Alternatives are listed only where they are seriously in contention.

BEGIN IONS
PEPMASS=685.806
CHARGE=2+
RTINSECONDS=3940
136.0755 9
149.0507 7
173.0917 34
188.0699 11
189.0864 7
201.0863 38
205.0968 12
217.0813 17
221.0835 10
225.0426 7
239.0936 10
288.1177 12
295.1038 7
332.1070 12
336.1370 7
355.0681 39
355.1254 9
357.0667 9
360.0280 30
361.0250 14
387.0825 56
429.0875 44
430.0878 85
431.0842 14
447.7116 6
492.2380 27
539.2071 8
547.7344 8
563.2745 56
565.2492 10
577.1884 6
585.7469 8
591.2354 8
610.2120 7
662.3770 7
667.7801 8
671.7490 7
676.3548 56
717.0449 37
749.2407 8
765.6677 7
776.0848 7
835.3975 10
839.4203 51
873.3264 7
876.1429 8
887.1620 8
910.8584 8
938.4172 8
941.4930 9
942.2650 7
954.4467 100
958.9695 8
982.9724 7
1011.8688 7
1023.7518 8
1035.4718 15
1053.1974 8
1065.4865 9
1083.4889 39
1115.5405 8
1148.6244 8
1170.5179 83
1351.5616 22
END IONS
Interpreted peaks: imm(Y) = 136.0755 | a2 = 173.0917 | int(ES-CO) = 189.0864 | b2 = 201.0863 | y1 = 205.0968 | int(ES) = 217.0813 | b3 = 288.1177 | int(SED) = 332.1070 | y2 = 336.1370 | y3 = 492.2380 | y4 = 563.2745 | y5 = 676.3548 | y6 = 839.4203 | y7 = 954.4467 | b9 = 1035.4718 | y8-H2O = 1065.4865 | y8 = 1083.4889 | y9 = 1170.5179
Putative peptide: AESEDYLARMW
ID confidence: high, 99%
Intensity explained: 48%
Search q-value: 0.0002
Protein match: Cilia- and flagella-associated protein 46 (CFAP46, Q8IYW2)

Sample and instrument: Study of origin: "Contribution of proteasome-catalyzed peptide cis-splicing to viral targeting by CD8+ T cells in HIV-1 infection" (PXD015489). This one is from Homo sapiens. The study asks whether proteasome-catalyzed peptide cis-splicing generates HLA class I-bound HIV-1 epitopes on infected cells. HLA-I peptides were immunoprecipitated from HIV-1-infected and uninfected human cell lines (C8166 T cells and CD4.221 single HLA allele transfectants) and sequenced de novo by LC-MS/MS to find spliced viral peptides. Recorded for this sample: strain: C8166; material: T cell line cells; treatment: HIV-1 IIIB infection; extract: HLA class I-bound peptides (W6/32 immunoprecipitation). No protease step here; the peptides were measured undigested. The data come from Orbitrap Fusion Lumos.